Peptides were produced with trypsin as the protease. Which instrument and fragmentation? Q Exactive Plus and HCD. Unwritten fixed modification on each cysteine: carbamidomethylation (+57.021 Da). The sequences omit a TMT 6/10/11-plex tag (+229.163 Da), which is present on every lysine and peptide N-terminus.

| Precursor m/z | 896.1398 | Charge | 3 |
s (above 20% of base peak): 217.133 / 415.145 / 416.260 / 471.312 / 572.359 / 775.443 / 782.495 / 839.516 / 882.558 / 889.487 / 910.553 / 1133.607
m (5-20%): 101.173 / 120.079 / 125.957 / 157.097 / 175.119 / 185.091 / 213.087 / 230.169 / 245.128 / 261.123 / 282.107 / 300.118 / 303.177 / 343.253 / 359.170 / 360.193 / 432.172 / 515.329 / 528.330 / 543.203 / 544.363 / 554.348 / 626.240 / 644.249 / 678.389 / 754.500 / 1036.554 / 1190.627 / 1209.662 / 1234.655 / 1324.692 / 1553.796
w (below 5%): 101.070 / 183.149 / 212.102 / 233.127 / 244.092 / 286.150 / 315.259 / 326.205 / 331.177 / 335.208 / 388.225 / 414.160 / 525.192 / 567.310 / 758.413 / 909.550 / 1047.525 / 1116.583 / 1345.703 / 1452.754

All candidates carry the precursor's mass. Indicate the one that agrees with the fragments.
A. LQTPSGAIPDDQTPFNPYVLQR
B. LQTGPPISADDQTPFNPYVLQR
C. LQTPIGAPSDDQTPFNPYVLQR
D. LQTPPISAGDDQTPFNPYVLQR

LQTPIGAPSDDQTPFNPYVLQR (C). b and y ions that find a matching peak: 19 for A, 19 for B, 22 for C and 19 for D.

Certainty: 0.99
Interpreted peaks:
  1133.607 y9
  910.553 b7
  775.443 y6
  572.359 b3
  839.516 b6
  415.145 int PSDD
  782.495 b5
  889.487 y7
  416.260 y3
  882.558 a7
  471.312 b2
  217.133 int PF-CO
  359.170 int PFN
  175.119 y1
  300.118 int PSD
  543.203 int PSDDQ
  245.128 int PF
  1234.655 y10
  343.253 b1
  1036.554 y8
  754.500 a5
  515.329 y4
  303.177 y2
  230.169 whole tag
  544.363 a3
  185.091 int PS
  1324.692 b11
  644.249 int PSDDQT
  554.348 b3-H2O
  261.123 int PY
  282.107 int PSD-H2O
  360.193 int PYV
  678.389 y5
  1553.796 b13
  1209.662 b10
  120.079 Imm-F
  157.097 int PS-CO
  233.127 int PY-CO
  244.092 int DQ
  1452.754 b12
  315.259 a1
  212.102 int NP
  1116.583 y9-NH3
  286.150 y2-NH3
  388.225 y6 2+
  567.310 y9 2+
  101.070 Imm-Q
  758.413 y6-NH3